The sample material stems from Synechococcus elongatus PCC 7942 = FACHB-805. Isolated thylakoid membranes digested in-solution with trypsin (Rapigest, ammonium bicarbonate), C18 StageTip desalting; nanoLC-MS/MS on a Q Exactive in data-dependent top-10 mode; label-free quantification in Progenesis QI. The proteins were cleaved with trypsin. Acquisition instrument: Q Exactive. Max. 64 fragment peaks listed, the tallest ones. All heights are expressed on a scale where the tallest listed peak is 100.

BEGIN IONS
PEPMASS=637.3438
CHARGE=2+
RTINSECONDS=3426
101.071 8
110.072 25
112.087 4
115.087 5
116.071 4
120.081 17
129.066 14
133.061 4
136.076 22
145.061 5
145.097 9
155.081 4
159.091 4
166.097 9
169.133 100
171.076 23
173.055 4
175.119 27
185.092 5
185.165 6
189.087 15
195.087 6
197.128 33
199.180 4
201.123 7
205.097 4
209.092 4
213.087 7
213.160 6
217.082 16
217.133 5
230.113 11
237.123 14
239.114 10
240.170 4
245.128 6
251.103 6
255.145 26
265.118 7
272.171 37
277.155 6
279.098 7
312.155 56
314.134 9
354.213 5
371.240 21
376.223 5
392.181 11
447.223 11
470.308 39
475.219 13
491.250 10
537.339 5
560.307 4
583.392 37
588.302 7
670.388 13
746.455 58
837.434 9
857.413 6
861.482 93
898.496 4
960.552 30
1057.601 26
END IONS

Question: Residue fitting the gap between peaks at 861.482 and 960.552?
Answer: The gap equals 99.070 and corresponds to valine (V), which has a residue mass of 99.068.

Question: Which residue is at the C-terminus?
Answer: Arginine, i.e. R.

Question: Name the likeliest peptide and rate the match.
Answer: TDPVDYLVVPR
P(correct): 0.99
Not ruled out: none

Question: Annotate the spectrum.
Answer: y1 at 175.12; y2 at 272.17; y3 at 371.24; y4 at 470.31; y5 at 583.39; y6 at 746.46; y7 at 861.48; y8 at 960.55; y9 at 1057.60; b2 at 217.08; b3 at 314.13; y2-NH3 at 255.15; y3-NH3 at 354.21; a2 at 189.09; internal-PV-CO at 169.13; internal-DP-CO at 185.09; internal-LV-CO at 185.17; internal-PV at 197.13; internal-DP at 213.09; internal-LV at 213.16; internal-DY-CO at 251.10; internal-YL at 277.16; internal-DY at 279.10; internal-DPV at 312.16; internal-YLV at 376.22; internal-DYL at 392.18; internal-PVDY at 475.22; internal-VDYL at 491.25; internal-PVDYL at 588.30; R-NH3 immonium at 112.09; Y immonium at 136.08